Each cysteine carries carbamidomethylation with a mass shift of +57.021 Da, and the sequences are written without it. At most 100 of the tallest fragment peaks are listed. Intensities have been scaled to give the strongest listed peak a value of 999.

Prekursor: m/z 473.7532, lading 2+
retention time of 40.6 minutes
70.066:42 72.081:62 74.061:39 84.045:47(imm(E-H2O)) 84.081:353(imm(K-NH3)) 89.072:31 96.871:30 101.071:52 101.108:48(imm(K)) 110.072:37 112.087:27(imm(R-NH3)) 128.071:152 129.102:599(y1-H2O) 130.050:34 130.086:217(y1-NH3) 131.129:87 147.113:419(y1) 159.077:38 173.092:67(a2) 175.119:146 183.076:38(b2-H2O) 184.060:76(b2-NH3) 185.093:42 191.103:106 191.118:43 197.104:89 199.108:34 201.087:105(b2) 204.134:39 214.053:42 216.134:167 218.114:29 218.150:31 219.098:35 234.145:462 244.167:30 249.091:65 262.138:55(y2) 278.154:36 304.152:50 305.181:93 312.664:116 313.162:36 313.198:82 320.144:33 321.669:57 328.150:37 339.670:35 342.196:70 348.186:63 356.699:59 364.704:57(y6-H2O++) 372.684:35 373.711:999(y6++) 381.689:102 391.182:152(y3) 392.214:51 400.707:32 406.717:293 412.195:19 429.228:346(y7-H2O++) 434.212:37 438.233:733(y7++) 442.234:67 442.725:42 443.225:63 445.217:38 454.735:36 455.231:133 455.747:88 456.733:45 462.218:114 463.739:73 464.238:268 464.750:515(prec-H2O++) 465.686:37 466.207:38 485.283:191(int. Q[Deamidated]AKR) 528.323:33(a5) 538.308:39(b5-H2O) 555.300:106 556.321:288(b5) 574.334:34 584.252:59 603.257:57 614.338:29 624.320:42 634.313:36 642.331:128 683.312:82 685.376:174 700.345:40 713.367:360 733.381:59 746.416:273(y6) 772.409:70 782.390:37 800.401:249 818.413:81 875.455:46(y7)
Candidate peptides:
  AQ[Deamidated]AKREDK	0.70
  GRVNQSASK	0.10
  other	0.20
The evidence is split between these peptides.
Measured neutral mass: 945.492 Da

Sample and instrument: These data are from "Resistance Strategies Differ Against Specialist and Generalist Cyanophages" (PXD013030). The protease here was trypsin. Instrument and fragmentation method: Q Exactive, HCD.